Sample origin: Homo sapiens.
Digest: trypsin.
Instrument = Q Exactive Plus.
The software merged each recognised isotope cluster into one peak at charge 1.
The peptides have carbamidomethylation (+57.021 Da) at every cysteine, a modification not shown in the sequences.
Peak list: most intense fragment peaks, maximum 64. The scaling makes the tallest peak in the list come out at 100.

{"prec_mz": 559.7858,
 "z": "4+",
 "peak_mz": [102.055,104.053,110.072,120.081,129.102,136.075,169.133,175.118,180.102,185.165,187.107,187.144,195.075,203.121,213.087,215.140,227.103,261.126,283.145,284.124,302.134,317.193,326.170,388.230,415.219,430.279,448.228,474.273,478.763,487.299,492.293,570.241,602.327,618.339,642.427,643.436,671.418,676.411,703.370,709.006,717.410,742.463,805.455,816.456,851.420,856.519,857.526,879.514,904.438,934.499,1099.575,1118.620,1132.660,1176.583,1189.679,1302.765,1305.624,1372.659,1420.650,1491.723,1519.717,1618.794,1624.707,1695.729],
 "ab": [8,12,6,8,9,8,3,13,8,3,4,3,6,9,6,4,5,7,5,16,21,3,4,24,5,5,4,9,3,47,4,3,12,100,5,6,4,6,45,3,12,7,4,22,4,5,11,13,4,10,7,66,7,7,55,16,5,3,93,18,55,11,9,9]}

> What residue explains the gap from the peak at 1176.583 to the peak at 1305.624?
The peaks are 129.041 apart, matching glutamate (E) with residue mass 129.043.

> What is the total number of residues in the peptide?
18 residues long.

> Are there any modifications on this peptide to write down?
None.

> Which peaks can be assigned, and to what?
y1+ +R = 175.12, y3+ +NV = 388.23, y4+ +V = 487.30, y5+ +M = 618.34, y6+ +V = 717.41, b6+ = 851.42, b9+ +PEV = 1176.58, b10+ +E = 1305.62, b11+ +D = 1420.65, b12+ +V = 1519.72, b13+ +V = 1618.79, a2+ = 283.15, a12+ = 1491.72, int(PE) = 227.10, int(PEV) = 326.17, int(PEVED) = 570.24, immonium E = 102.06, immonium M = 104.05, immonium H = 110.07, immonium F = 120.08, immonium Y = 136.08

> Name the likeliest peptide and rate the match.
FYQHKFPEVEDVVMVNVR [0.99]

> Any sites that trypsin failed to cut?
It contains 1, located after K5.

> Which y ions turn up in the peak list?
y1, y3, y4, y5 and y6.